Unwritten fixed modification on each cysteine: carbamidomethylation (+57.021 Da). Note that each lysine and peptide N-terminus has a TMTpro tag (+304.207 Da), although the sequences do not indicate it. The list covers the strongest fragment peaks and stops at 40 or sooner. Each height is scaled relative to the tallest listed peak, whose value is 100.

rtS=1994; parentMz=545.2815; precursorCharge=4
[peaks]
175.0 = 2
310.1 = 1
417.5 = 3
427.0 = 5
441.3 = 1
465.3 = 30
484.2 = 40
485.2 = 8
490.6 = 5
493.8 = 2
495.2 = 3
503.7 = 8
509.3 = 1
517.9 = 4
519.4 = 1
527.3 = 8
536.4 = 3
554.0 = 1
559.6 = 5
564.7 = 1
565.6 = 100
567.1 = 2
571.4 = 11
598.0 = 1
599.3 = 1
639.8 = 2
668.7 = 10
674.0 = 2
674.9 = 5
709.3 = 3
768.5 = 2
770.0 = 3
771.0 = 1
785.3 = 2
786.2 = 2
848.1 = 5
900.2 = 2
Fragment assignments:
484.2,y4
785.3,y6 +WD
900.2,y7 +D
490.6,y9 3+ +KH
709.3,b4
571.4,b5 2+ +K
639.8,b6 2+ +H
427.0,b6 3+
465.3,b7 3+ +D
527.3,b8 3+ +W
848.1,b9 2+ +D
565.6,b9 3+
668.7,b12 3+ +PPD
485.2,y4 iso1
Putative peptide: SSTEKHDWDPPDR (confidence 99%)
Modifications: only the fixed ones; Calculated mass: 2177.0998 Da; Error: -1.4 ppm; Intensity explained: 80%; Bonds covered: 7 of 12; Protein: Sorbin and SH3 domain-containing protein 2 (SORBS2, O94875); Residues: 186-198; Precursor neutral mass: 2177.097 Da; Residues the ladder does not order: S1-E4, P10-D12

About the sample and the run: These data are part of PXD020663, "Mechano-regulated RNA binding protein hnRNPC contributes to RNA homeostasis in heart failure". The biological source of the sample is Homo sapiens. enzyme=trypsin. Instrument: Orbitrap Fusion Lumos (fragmentation by CID). Expect fragment mass errors of up to 0.5 m/z.